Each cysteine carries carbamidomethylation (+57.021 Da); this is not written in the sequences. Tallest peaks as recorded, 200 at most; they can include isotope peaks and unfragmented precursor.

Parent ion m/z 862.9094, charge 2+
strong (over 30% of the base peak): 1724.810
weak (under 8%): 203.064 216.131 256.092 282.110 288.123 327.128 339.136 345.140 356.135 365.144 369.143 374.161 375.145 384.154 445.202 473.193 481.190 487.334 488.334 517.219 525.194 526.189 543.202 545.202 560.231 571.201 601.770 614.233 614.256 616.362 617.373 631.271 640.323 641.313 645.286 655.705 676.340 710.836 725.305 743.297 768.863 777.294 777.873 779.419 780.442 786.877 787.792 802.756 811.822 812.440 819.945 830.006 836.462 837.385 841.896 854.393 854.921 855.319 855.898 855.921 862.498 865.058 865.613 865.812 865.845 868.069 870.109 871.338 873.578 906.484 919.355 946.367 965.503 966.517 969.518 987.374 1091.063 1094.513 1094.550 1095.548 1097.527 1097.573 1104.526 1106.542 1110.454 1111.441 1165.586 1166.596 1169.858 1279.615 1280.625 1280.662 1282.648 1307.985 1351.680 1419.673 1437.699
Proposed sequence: TADSANAEEGYEALKR (0.90)
Molecular formula: C71H113N21O29 | Theoretical neutral mass: 1723.8013 Da | Bonds covered: 8 of 15 | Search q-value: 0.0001 | Observed mass: 1723.804 Da
Annotated peaks:
y4: 487.33
y7: 836.46
y8: 965.50
y9: 1094.55
y10: 1165.59
y11: 1279.62
y11 2+: 640.32
y13: 1437.70
b6: 560.23
b7: 631.27
b10: 946.37
y13-H2O: 1419.67
y13-NH3 2+: 710.84
b6-NH3: 543.20
b9-H2O: 871.34
parent-NH3 2+: 854.39
parent: 1724.81
y4 M+1: 488.33
y10 M+1: 1166.60
y11 M+1: 1280.63

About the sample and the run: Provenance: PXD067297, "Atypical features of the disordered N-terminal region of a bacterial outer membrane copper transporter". The sample is from Caulobacter vibrioides NA1000. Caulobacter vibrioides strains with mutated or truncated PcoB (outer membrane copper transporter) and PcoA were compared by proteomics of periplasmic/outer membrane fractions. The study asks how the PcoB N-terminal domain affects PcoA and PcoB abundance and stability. Sample conditions: strain: NA1000; medium: PYE. Enzyme: trypsin. Note that the instrument was timsTOF Pro.